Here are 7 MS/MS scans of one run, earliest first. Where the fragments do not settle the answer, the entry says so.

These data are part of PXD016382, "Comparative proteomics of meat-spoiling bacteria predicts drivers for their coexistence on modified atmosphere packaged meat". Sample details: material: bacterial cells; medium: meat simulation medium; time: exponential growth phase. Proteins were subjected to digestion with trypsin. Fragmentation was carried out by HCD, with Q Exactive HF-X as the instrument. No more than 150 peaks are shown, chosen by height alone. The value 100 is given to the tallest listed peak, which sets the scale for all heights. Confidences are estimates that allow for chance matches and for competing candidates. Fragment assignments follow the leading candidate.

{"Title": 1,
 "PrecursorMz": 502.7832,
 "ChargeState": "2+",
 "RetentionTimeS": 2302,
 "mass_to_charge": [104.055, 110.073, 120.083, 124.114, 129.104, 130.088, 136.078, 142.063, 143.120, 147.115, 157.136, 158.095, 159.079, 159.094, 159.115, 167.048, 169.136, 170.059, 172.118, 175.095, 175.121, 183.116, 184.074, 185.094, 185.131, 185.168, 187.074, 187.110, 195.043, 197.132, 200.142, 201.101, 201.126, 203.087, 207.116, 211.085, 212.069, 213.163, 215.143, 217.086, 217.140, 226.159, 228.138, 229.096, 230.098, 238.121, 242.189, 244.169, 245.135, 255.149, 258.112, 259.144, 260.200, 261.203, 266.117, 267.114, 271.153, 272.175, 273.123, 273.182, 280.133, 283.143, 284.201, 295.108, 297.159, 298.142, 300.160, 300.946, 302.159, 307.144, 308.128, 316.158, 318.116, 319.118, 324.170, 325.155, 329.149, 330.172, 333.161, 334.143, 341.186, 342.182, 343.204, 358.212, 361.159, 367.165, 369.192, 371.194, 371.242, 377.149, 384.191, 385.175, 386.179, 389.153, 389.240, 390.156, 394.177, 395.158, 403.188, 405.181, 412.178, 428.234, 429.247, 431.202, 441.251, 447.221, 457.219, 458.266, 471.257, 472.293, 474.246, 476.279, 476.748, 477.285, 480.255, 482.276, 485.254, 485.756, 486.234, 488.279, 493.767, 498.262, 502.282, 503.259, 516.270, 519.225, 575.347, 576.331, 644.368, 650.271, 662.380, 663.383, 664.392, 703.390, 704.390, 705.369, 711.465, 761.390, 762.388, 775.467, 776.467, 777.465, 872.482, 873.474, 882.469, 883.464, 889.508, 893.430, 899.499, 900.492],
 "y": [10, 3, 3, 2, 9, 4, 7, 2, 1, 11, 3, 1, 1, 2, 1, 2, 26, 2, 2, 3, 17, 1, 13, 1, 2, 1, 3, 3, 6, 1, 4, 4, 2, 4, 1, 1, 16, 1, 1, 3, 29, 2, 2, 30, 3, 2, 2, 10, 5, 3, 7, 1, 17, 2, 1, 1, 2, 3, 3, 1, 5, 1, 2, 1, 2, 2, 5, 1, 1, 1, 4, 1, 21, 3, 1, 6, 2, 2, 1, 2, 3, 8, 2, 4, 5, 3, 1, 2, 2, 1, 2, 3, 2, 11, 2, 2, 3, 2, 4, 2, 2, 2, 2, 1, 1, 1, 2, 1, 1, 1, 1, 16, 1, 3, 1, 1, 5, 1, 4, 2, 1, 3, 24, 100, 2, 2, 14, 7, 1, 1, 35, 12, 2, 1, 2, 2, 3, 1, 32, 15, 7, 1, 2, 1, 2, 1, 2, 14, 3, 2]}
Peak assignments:
y1 +K 147.12
y2 +I 260.20
y4 +SE 476.28
y5 +V 575.35
y6 +S 662.38
y7 +L 775.47
y8 +N 889.51
b2 +NN 229.10
b3 +L 342.18
y1-H2O 129.10
y1-NH3 130.09
y2-H2O 242.19
y4-H2O 458.27
y6-H2O 644.37
y8-NH3 872.48
b2-H2O 211.09
b2-NH3 212.07
b3-H2O 324.17
b3-NH3 325.16
a2 201.10
parent-NH3^2 493.77
parent^2 502.28
int. SEI 330.17
int. SVSE 403.19
b2 13C 230.10
y2 13C 261.20
y4 13C 477.29
y6 13C 663.38
y6 13C2 664.39
y7 13C 776.47
y7 13C2 777.47
Candidate sequences:
1. NNLSVSEIK selected as M+1 (0.50)
2. NNLSVSELK selected as M+1 (0.50)
I/L variants: identical fragment masses.

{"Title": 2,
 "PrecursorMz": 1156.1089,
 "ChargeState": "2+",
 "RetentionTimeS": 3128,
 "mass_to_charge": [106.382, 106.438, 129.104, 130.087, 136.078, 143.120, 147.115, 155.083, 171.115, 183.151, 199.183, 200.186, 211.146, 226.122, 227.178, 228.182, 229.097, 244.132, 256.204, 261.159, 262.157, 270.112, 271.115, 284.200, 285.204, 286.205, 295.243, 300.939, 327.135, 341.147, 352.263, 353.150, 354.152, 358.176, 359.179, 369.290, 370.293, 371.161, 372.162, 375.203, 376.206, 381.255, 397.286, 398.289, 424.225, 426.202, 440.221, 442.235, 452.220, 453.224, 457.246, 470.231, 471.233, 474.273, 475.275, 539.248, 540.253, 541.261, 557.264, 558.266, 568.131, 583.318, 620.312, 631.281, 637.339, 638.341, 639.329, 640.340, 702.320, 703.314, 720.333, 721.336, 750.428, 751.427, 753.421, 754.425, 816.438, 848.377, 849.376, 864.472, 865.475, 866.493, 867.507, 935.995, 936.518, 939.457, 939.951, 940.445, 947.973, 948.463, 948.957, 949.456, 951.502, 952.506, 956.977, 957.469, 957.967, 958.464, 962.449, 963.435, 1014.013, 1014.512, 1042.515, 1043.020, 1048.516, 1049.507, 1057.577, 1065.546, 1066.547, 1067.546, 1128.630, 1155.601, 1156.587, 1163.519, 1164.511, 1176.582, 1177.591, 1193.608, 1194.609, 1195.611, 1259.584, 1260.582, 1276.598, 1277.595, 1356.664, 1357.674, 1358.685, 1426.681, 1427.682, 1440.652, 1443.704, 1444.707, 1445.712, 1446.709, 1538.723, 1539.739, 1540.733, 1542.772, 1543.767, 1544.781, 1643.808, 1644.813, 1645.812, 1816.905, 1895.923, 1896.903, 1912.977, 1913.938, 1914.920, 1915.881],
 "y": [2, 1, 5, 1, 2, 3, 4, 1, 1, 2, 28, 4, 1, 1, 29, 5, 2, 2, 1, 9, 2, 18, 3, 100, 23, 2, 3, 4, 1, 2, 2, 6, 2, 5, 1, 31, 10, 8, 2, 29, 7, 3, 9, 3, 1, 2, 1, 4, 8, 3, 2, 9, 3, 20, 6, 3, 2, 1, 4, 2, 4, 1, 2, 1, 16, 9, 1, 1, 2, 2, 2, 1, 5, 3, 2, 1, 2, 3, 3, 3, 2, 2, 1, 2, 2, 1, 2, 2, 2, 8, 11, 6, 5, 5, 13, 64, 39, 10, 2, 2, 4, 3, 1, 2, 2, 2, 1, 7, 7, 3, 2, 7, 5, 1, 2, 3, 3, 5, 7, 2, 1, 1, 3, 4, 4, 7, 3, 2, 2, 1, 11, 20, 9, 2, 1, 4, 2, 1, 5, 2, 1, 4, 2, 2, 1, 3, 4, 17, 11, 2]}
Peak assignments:
y1 +K 147.12
y2 +N 261.16
y3 +N 375.20
y4 +V 474.27
y5 +Y 637.34
y6 +L 750.43
y7 +N 864.47
y8 +S 951.50
y9 +N 1065.55
y13 1543.77
y14 +T 1644.81
y19^2 1042.52
b2 +II 227.18
b3 +G 284.20
b4 +L 397.29
y1-H2O 129.10
y1-NH3 130.09
y2-NH3 244.13
y3-NH3 358.18
y4-NH3 457.25
y5-NH3 620.31
y9-NH3 1048.52
y10-H2O 1176.58
y12-H2O 1426.68
y17-H2O^2 948.46
b15-H2O 1542.77
a2 199.18
a3 256.20
a4 369.29
parent^2 1155.60
int. IG-CO 143.12
int. PG 155.08
int. IG 171.12
int. LP-CO 183.15
int. LP 211.15
int. NN 229.10
int. PGD 270.11
int. PGDT 371.16
int. IGLP 381.26
int. PGDTV 470.23
int. PGDTVS 557.26
imm Y 136.08
a2 13C 200.19
b2 13C 228.18
int. PGD 13C 271.12
b3 13C 285.20
b3 13C2 286.21
y3-NH3 13C 359.18
a4 13C 370.29
int. PGDT 13C 372.16
y3 13C 376.21
b4 13C 398.29
int. PGDTV 13C 471.23
y4 13C 475.28
int. PGDTVS 13C 558.27
y5 13C 638.34
y6 13C 751.43
y7 13C 865.48
y17-H2O^2 13C 948.96
y17-H2O^2 13C2 949.46
y8 13C 952.51
y19^2 13C 1043.02
y9 13C 1066.55
y9 13C2 1067.55
y10-H2O 13C 1177.59
y12-H2O 13C 1427.68
y13 13C 1544.78
y14 13C 1645.81
Candidate sequences:
1. IIGLPGDTVSYQ[+0.9840]NSNLYVNNK selected as M+1 (0.45)
2. IIGLPGDTVSYQN[+0.9840]SNLYVNNK selected as M+1 (0.40)

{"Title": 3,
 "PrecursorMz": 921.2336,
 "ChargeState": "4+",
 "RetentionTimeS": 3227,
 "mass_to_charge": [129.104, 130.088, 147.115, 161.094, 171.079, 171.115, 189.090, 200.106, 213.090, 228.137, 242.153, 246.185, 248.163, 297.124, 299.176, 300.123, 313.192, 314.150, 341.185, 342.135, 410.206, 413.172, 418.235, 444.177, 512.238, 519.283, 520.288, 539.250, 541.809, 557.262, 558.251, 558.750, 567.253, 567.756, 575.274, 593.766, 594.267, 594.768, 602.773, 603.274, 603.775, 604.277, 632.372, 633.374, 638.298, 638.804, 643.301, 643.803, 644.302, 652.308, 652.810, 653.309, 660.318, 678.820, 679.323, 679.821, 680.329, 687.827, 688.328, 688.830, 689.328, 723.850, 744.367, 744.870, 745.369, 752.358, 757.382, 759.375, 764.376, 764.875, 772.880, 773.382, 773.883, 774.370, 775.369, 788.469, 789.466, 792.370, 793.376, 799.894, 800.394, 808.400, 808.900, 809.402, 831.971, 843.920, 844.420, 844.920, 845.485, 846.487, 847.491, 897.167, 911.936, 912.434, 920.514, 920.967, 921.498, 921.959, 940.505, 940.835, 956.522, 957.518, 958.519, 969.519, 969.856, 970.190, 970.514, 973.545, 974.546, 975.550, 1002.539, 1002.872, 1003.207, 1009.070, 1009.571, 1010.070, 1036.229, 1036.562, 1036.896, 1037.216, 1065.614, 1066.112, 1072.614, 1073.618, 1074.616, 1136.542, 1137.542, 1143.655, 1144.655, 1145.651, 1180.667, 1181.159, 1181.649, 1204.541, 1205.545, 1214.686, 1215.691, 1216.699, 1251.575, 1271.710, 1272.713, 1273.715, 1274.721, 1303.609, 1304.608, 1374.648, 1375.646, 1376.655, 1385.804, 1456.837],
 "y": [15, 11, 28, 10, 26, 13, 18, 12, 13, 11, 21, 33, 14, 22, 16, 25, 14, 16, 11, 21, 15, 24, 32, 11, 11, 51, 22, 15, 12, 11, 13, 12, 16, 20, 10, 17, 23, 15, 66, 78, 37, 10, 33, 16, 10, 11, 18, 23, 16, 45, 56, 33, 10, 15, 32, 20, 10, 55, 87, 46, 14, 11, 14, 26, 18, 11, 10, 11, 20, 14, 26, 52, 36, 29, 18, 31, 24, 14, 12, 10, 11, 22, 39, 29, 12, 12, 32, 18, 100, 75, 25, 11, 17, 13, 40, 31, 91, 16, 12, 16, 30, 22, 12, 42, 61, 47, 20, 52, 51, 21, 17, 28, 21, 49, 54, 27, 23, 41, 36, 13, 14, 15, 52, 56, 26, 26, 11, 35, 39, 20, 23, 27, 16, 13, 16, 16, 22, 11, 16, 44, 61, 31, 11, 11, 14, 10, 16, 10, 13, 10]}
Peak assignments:
y1 +K 147.12
y2 +T 248.16
y10^2 541.81
y16^2 831.97
y19^2 +PEK 1009.07
y20^2 +L 1065.61
y22^2 +TE 1180.67
y26^3 940.51
y27^3 +S 969.52
y28^3 +V 1002.54
y29^3 +T 1036.23
b2 +ST 189.09
b6 575.27
y1-H2O 129.10
y1-NH3 130.09
b2-H2O 171.08
b3-H2O 300.12
b5-H2O 444.18
b6-H2O 557.26
b8-H2O 757.38
b9-H2O 844.42
b12-H2O 1204.54
b13-H2O 1303.61
a2 161.09
y26^3 13C 940.84
y27^3 13C 969.86
y27^3 13C2 970.19
y28^3 13C 1002.87
y28^3 13C2 1003.21
y19^2 13C 1009.57
y19^2 13C2 1010.07
y29^3 13C 1036.56
y29^3 13C2 1036.90
y20^2 13C 1066.11
y22^2 13C 1181.16
b12-H2O 13C 1205.55
b13-H2O 13C 1304.61
Candidate sequences:
1. STESGLTVSMNDVTELPEKPAILADAHQQVATVTK selected as M+1 (0.75)
2. STESGLTVSMN[+0.9840]DVTELPEKPAILADAHQQVATVTK (0.15)
The 1 Da shift has two readings: isotope or deamidation.

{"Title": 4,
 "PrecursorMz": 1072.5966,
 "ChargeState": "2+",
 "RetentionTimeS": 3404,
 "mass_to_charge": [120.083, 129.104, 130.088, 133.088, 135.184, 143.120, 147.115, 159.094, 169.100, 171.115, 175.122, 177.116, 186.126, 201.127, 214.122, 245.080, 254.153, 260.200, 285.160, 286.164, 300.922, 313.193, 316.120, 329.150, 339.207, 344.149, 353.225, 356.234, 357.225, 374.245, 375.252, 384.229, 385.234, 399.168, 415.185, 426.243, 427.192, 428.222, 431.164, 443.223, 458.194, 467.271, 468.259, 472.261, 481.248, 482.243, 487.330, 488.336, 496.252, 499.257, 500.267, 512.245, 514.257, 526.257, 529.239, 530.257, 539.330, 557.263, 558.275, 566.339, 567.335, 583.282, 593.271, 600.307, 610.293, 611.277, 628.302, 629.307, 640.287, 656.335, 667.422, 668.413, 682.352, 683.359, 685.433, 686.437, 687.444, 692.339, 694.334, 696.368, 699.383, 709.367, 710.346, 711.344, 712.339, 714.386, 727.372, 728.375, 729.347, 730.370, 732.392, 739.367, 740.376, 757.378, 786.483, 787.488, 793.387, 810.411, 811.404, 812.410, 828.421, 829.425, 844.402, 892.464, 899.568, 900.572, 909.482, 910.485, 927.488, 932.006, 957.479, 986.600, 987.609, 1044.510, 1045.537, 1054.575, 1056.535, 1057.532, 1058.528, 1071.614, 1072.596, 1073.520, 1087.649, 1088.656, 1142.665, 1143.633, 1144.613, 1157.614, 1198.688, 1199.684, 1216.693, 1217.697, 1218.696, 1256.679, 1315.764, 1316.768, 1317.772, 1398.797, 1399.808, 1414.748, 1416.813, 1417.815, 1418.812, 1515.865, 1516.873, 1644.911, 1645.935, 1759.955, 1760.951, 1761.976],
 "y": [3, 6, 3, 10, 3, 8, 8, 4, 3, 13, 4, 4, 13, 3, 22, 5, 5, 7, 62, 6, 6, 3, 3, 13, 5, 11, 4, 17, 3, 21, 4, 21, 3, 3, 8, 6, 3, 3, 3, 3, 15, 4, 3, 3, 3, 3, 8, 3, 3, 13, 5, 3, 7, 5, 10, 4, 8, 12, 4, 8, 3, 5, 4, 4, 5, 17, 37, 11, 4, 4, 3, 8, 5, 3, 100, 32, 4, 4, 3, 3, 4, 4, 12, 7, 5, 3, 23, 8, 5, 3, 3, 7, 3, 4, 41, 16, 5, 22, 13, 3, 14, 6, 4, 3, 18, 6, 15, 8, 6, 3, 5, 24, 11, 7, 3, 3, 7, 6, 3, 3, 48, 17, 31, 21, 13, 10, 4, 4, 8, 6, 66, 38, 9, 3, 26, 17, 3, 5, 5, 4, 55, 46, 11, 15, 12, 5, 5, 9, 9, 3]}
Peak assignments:
y1 +K 147.12
y2 +L 260.20
y3 +N 374.25
y4 +L 487.33
y6 +PT 685.43
y7 +T 786.48
y8 +L 899.57
y9 +S 986.60
y10 +T 1087.65
y11 +E 1216.69
y12 +V 1315.76
y13 +T 1416.81
y16 +DEV 1759.96
b2 +AV 171.12
b3 +N 285.16
b4 +V 384.23
b5 +D 499.26
b6 +E 628.30
b7 +V 727.37
b8 +T 828.42
b9 +V 927.49
b10 +E 1056.54
y1-H2O 129.10
y1-NH3 130.09
y3-H2O 356.23
y6-H2O 667.42
y6-NH3 668.41
y11-H2O 1198.69
y13-H2O 1398.80
b5-H2O 481.25
b6-H2O 610.29
b6-NH3 611.28
b7-H2O 709.37
b7-NH3 710.35
b8-H2O 810.41
b9-H2O 909.48
a2 143.12
a6 600.31
int. VN-CO 186.13
int. VT 201.13
int. VN 214.12
int. DE 245.08
int. VNV 313.19
int. NVD 329.15
int. VDE 344.15
int. PTLN 426.24
int. VNVD 428.22
int. VDEV 443.22
int. NVDE 458.19
int. PTLNL 539.33
b3 13C 286.16
y3 13C 375.25
b4 13C 385.23
y4 13C 488.34
b6 13C 629.31
y6 13C 686.44
y6 13C2 687.44
b7-NH3 13C 711.34
b7 13C 728.38
y7 13C 787.49
b8 13C 829.43
y8 13C 900.57
b9-H2O 13C 910.49
y9 13C 987.61
b10 13C 1057.53
b10 13C2 1058.53
y10 13C 1088.66
y11-H2O 13C 1199.68
y11 13C 1217.70
y11 13C2 1218.70
y12 13C 1316.77
y12 13C2 1317.77
y13-H2O 13C 1399.81
y13 13C 1417.82
y13 13C2 1418.81
y16 13C 1760.95
Candidate sequences:
1. AVNVDEVTVETSLTPTLNLK selected as M+1 (0.99)
Elemental formula: C93H159N23O34; Monoisotopic mass: 2142.1420 Da; Share of listed intensity explained: 73%

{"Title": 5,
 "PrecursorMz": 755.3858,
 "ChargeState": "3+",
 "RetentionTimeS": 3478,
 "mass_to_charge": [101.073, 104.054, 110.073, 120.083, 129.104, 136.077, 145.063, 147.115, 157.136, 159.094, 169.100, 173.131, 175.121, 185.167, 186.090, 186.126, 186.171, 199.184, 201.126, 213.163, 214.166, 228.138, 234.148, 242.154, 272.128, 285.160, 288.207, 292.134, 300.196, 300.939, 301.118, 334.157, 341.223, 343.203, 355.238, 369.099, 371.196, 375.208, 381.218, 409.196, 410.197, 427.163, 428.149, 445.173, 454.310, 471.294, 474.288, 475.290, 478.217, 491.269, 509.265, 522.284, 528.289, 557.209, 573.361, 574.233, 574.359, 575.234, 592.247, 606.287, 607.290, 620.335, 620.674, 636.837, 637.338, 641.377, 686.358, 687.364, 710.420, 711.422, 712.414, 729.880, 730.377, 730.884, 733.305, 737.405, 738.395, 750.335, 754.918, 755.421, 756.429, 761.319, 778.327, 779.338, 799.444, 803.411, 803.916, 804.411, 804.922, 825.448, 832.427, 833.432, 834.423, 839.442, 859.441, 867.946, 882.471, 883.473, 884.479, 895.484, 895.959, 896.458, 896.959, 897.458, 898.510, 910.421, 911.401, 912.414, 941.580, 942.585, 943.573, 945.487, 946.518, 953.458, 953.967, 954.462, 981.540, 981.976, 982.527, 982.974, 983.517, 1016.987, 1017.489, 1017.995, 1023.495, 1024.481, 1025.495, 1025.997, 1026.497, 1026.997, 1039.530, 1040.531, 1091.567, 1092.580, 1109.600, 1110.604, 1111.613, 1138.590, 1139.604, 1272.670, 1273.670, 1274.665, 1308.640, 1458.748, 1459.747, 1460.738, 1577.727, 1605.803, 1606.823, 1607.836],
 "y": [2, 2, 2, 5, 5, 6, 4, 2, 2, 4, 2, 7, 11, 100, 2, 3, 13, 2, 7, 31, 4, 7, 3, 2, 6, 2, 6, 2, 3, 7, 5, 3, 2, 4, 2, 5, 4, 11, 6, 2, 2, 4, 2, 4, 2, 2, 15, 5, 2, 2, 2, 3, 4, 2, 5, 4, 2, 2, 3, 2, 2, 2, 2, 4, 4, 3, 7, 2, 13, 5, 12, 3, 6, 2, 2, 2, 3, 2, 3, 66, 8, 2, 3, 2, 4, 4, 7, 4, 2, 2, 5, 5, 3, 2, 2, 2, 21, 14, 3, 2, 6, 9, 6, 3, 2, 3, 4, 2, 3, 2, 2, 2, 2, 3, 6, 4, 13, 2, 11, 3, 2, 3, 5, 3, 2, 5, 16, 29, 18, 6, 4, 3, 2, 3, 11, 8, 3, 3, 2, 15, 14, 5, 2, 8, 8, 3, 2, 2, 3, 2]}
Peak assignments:
y1 +R 175.12
y2 +I 288.21
y3 +W 474.29
y4 +V 573.36
y5 +H 710.42
y6 +D 825.45
y7 +G 882.47
y8 +V 981.54
y8^2 491.27
y9 +Q 1109.60
y10 +Y 1272.67
y10^2 636.84
y11 +W 1458.75
y11^2 729.88
y12^2 +F 803.41
y14^2 +GQ 895.96
y16^2 +GN[+0.9840] 981.98
y17^2 +S 1025.50
b2 +VI 213.16
b3 +S 300.20
y9-NH3 1092.58
y17-NH3^2 1016.99
a2 185.17
int. SG 145.06
int. IS-CO 173.13
int. GQ 186.09
int. IS 201.13
int. QV 228.14
int. VGD 272.13
int. QVG 285.16
int. YQ 292.13
int. N[+0.9840]GQ 301.12
int. WYQ 478.22
imm Q 101.07
imm H 110.07
imm F 120.08
imm Y 136.08
imm W 159.09
a2 13C 186.17
b2 13C 214.17
y3 13C 475.29
y4 13C 574.36
y10^2 13C 637.34
y5 13C 711.42
y11^2 13C 730.38
y11^2 13C2 730.88
y12^2 13C 803.92
y12^2 13C2 804.41
y7 13C 883.47
y7 13C2 884.48
y14^2 13C 896.46
y14^2 13C2 896.96
y14^2 13C3 897.46
y17-NH3^2 13C 1017.49
y17-NH3^2 13C2 1018.00
y17^2 13C 1026.00
y17^2 13C2 1026.50
y17^2 13C3 1027.00
y9 13C 1110.60
y9 13C2 1111.61
y10 13C 1273.67
y10 13C2 1274.67
y11 13C 1459.75
y11 13C2 1460.74
Candidate sequences:
1. VISGN[+0.9840]GQFWYQVGDHVWIR selected as M+2 (0.85)
2. VISGNGQ[+0.9840]FWYQVGDHVWIR selected as M+2 (0.05)
Elemental formula: C106H148N28O28; Monoisotopic mass: 2261.1018 Da; Share of listed intensity explained: 62%

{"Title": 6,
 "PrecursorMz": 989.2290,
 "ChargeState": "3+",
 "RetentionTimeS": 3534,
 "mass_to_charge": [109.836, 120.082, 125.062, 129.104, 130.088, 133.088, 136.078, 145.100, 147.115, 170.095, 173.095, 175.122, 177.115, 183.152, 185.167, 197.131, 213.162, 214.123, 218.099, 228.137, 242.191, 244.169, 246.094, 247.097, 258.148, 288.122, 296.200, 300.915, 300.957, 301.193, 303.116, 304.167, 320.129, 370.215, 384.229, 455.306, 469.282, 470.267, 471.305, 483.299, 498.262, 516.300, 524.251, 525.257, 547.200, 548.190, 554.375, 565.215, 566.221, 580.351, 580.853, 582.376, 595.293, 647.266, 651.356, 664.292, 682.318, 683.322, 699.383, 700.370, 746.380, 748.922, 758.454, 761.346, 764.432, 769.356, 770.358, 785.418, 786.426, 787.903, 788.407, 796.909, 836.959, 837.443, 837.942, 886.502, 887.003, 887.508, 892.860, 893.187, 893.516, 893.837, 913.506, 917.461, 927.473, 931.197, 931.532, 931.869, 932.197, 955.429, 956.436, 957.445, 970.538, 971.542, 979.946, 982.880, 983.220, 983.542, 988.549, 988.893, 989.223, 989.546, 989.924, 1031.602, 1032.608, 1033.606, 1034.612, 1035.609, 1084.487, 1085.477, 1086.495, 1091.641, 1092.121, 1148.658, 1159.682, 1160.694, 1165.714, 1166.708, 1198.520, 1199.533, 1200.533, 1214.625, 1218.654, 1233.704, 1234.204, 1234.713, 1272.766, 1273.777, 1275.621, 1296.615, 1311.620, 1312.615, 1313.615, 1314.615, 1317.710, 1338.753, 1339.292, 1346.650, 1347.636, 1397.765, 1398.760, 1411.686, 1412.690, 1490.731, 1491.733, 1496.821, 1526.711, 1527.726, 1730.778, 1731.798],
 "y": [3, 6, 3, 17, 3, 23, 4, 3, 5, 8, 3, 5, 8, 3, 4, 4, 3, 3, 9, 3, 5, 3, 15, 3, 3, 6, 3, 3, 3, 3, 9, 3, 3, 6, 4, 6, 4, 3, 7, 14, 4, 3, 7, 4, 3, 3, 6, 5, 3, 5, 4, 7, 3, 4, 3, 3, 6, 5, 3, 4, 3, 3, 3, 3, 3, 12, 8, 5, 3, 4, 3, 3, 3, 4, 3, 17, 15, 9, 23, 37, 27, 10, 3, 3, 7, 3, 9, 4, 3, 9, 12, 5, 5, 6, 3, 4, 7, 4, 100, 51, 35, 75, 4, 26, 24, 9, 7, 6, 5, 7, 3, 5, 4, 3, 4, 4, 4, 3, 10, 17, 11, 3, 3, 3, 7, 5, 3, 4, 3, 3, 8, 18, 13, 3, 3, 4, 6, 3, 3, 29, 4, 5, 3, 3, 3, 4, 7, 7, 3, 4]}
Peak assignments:
y1 +K 147.12
y6 651.36
y7 +L 764.43
y10 +PAV 1031.60
y10^2 516.30
y11 +K 1159.68
y11^2 580.35
y12 +I 1272.77
y15^2 +GSV 758.45
y21^2 1091.64
y24^2 +GNI 1233.70
y26^2 +PL 1338.75
b2 +TA 173.10
b3 +D 288.12
b5 +PL 498.26
b13 1317.71
b16^2 +MGS 796.91
y1-H2O 129.10
y1-NH3 130.09
y2-NH3 258.15
b16-H2O^2 787.90
b17-H2O^2 837.44
b23-NH3^2 1148.66
b25-H2O^2 1234.20
a2 145.10
a5 470.27
parent-NH3^3 982.88
parent^3 988.55
imm F 120.08
y11^2 13C 580.85
b16-H2O^2 13C 788.41
b17-H2O^2 13C 837.94
parent-NH3^3 13C 983.22
y10 13C 1032.61
y10 13C2 1033.61
y10 13C3 1034.61
y11 13C 1160.69
b25-H2O^2 13C 1234.71
y12 13C 1273.78
Candidate sequences:
1. TADPLGNIN[+0.9840]HAIVMGSVIKPAVLATGFQK selected as M+2 (0.35)
2. TADPLGNINHAIVMGSVIKPAVLATGFQK selected as M+3 (0.30)
3. TADPLGN[+0.9840]INHAIVMGSVIKPAVLATGFQK selected as M+2 (0.25)
The 1 Da shift has two readings: isotope or deamidation.

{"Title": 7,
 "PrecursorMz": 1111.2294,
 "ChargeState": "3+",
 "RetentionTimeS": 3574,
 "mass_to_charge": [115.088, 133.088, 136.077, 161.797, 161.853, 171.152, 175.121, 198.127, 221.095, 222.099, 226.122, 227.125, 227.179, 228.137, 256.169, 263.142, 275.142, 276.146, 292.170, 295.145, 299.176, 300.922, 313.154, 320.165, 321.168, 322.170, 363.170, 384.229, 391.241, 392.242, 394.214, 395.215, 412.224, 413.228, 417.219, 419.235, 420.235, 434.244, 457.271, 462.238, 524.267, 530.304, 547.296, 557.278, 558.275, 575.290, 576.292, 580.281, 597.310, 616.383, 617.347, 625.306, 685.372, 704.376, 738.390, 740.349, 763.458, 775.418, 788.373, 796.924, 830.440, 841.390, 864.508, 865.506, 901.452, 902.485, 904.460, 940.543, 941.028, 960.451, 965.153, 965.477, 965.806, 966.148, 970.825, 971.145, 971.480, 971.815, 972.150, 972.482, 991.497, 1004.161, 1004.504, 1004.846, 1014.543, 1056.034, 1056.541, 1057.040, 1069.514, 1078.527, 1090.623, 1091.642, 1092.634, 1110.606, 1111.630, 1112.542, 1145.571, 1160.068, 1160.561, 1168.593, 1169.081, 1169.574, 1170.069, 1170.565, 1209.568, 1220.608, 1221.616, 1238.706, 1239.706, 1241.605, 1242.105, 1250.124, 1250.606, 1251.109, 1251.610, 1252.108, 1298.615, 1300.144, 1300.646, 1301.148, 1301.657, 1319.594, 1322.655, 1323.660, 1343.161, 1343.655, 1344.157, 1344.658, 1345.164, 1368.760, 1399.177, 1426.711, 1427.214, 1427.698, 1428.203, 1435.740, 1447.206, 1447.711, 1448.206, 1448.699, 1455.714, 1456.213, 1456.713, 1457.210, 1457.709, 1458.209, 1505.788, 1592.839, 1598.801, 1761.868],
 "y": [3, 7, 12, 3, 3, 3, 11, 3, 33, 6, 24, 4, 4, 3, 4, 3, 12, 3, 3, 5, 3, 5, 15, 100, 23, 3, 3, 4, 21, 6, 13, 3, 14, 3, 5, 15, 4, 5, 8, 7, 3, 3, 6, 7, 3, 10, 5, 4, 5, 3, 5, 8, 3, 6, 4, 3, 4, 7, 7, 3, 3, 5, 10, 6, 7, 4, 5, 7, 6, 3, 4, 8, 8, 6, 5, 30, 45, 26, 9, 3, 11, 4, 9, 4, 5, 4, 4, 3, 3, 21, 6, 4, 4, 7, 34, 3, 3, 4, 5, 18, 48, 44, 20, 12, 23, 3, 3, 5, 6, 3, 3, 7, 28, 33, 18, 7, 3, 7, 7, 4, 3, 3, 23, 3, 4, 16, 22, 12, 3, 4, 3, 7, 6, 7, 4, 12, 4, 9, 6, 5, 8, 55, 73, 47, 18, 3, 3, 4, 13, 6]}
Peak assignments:
y1 +R 175.12
y5 616.38
y6 +F 763.46
y7 +T 864.51
y12 1505.79
y13 +S 1592.84
y13^2 796.92
y21^2 1169.08
y22^2 +Y 1250.61
y23^2 +V 1300.14
y24^2 +S 1343.66
y26^2 +PQ 1456.21
y27^3 +V 1004.16
b2 +YG 221.10
b3 +V 320.17
b4 +V 419.24
y21-H2O^2 1160.07
y22-H2O^2 1241.61
y25-NH3^2 1399.18
y26-H2O^2 1447.21
y26-NH3^2 1447.71
a3 292.17
a4 391.24
int. GVV 256.17
int. PQS-H2O 295.15
int. PQS 313.15
int. TFN 363.17
int. VPQS 412.22
int. PQSVY 575.29
imm Y 136.08
b2 13C 222.10
b3 13C 321.17
b3 13C2 322.17
a4 13C 392.24
int. VPQS 13C 413.23
b4 13C 420.24
int. PQSVY 13C 576.29
y7 13C 865.51
y27^3 13C 1004.50
y27^3 13C2 1004.85
y21-H2O^2 13C 1160.56
y21^2 13C 1169.57
y21^2 13C2 1170.07
y21^2 13C3 1170.57
y22-H2O^2 13C 1242.11
y22^2 13C 1251.11
y22^2 13C2 1251.61
y22^2 13C3 1252.11
y23^2 13C 1300.65
y23^2 13C2 1301.15
y23^2 13C3 1301.66
y24^2 13C 1344.16
y24^2 13C2 1344.66
y24^2 13C3 1345.16
y26-NH3^2 13C 1448.21
y26-NH3^2 13C2 1448.70
y26^2 13C 1456.71
y26^2 13C2 1457.21
y26^2 13C3 1457.71
Candidate sequences:
1. YGVVPQSVYPESAASSDSHEFN[+0.9840]ITFNTLLR selected as M+2 (0.90)
Elemental formula: C149H221N37O50; Monoisotopic mass: 3328.5888 Da; Share of listed intensity explained: 56%